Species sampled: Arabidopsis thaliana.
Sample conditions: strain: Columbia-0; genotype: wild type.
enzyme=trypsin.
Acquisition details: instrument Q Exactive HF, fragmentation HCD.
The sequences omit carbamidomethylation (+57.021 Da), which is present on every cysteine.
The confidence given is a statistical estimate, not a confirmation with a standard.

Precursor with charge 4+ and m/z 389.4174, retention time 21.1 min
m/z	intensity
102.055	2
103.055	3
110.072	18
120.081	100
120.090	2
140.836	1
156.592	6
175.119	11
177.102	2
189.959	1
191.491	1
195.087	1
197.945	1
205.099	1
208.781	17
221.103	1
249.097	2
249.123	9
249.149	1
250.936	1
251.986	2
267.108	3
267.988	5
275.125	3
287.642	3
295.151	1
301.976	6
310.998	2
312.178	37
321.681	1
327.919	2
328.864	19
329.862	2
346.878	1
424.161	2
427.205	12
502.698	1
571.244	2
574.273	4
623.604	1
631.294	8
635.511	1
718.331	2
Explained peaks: y1 175.119, y2 312.178, y2++ 156.592, y3 427.205, y4 574.273, y4++ 287.642, y5 631.294, y6 718.331, y10++ 571.244, y2-NH3 295.151, y3-H2O++ 205.099, a2 249.123, int. HG 195.087, int. EH-H2O 249.097, int. EH 267.108, int. HH 275.125, imm(E) 102.055, imm(H) 110.072, imm(F) 120.081
Proposed peptides: {"FEHHGNDSGFDHR": "high"}
Modifications: none
Chemical formula: C66H87N23O22
Precursor mass error: +0.6 ppm
Matched intensity: 74%
Cleavages seen: 7 of 12
Residues the ladder does not order: F1-H3, H4-D7